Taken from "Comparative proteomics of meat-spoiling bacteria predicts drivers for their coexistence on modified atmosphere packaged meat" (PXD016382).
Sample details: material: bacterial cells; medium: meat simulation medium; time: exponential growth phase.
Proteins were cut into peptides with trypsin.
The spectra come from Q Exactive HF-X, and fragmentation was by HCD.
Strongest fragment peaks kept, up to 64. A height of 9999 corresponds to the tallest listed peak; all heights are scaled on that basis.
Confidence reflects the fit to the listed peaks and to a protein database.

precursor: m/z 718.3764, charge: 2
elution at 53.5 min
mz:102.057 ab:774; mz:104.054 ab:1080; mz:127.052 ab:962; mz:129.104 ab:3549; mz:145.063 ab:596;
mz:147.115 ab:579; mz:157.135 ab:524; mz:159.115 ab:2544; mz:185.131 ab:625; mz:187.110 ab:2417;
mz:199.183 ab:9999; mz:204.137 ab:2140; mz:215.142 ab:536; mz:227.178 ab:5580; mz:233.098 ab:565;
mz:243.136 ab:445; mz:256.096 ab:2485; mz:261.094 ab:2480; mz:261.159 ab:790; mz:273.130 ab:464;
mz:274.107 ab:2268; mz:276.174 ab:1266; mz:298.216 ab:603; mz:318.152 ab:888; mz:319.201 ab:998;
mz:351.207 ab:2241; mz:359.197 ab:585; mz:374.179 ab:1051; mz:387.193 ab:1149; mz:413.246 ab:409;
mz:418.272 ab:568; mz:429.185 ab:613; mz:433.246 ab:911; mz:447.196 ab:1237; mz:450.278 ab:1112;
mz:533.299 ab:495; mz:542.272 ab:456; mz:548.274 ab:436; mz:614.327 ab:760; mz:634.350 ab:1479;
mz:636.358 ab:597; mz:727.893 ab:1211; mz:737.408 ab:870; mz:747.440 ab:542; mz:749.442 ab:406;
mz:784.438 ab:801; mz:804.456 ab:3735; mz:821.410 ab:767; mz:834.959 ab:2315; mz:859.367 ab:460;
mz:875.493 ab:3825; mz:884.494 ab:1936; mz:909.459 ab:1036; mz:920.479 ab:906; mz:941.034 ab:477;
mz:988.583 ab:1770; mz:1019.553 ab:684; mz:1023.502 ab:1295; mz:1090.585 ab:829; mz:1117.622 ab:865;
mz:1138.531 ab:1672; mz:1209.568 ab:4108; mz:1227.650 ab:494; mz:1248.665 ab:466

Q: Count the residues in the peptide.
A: It has 13 residues.

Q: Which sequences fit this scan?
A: LLADNGDTWVFKG [99%]

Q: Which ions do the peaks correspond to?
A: a(2) = 199.183; b(2) = 227.178; y(11) = 1209.568; internal GDT-H2O = 256.096; y(2)-NH3 = 187.110; internal GDT = 274.107; y(3) = 351.207; y(2) = 204.137; y(10) = 1138.531; y(9) = 1023.502; y(4) = 450.278; y(8) = 909.459; y(4)-NH3 = 433.246; y(6) = 737.408; b(3) = 298.216; y(5) = 636.358; b(4) = 413.246
Probably mixed in: SVMELAGITDVTAK/2 at m/z 717.89, with y(1) = 147.115; b(3) = 318.152; y(3) = 319.201; y(4) = 418.272; b(4) = 447.196; y(5) = 533.299; y(6) = 634.350; y(8) = 804.456; y(9) = 875.493; y(10) = 988.583; y(11) = 1117.622; y(12) = 1248.665